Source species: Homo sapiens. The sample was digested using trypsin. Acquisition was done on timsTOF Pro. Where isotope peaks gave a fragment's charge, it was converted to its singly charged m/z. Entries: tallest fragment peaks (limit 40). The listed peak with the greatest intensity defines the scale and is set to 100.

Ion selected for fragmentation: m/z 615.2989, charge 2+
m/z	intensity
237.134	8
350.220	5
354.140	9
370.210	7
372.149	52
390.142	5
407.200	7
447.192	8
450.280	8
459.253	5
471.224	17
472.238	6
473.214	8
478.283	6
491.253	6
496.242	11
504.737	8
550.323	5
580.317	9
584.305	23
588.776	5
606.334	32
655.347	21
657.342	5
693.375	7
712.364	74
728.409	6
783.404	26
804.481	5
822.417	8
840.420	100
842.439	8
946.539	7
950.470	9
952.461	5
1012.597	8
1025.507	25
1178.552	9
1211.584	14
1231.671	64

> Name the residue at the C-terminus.
E, that is, glutamate.

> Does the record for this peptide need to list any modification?
Nope.

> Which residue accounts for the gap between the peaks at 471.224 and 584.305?
The interval measures 113.081 and matches leucine or isoleucine (L/I), residue mass 113.084.

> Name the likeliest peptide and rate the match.
GFGQGAGALVHSE
Chance of being right: 99%

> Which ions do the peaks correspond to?
237.134 int. VH, 350.220 int. LVH, 354.140 y3-H2O, 372.149 y3, 447.192 b5, 471.224 y4, 504.737 y11-NH3^2, 584.305 y5, 655.347 y6, 712.364 y7, 783.404 y8, 822.417 y9-H2O, 840.420 y9, 950.470 y10-H2O, 1025.507 y11

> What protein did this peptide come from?
Cysteine and glycine-rich protein 1 (CSRP1, P21291), residues 181 to 193.